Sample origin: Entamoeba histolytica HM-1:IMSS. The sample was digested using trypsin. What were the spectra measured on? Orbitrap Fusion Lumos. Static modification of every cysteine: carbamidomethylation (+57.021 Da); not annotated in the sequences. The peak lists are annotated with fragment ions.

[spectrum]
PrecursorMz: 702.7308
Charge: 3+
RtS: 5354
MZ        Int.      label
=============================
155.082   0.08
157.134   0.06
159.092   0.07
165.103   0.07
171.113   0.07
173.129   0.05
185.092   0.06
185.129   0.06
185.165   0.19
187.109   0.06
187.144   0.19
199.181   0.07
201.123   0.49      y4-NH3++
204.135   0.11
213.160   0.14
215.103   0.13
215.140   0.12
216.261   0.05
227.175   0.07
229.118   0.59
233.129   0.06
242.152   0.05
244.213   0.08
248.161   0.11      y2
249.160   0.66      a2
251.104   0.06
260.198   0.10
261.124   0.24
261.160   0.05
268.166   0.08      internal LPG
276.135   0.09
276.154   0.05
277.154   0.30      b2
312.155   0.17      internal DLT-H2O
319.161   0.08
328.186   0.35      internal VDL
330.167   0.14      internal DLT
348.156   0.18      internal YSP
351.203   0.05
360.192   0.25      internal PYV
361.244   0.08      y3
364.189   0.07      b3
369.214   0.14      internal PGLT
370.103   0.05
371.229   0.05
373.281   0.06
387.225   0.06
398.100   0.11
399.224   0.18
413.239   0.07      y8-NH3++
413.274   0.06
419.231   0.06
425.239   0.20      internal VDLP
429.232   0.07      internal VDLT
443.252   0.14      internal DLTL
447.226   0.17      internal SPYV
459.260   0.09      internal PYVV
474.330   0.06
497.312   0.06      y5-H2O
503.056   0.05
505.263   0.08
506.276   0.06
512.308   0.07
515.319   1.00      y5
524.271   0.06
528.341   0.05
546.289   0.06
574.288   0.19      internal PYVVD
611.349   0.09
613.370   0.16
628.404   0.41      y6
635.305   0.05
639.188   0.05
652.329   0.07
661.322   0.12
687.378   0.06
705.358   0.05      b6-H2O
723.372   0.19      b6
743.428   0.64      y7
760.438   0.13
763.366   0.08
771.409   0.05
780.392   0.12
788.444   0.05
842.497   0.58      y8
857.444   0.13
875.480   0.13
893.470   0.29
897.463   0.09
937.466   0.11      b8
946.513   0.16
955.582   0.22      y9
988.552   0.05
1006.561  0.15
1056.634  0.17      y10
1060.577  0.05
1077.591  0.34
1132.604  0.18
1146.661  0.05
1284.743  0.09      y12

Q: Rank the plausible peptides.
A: IYSPYVVDLTLVDLPGLTK
Estimated probability: 99%

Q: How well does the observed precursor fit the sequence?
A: The calculated m/z is 702.7293, so the error is +2.2 ppm.

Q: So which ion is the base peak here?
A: m/z 515.319 is assigned as y5, that is, the last 5 residues (PGLTK), charge 1+.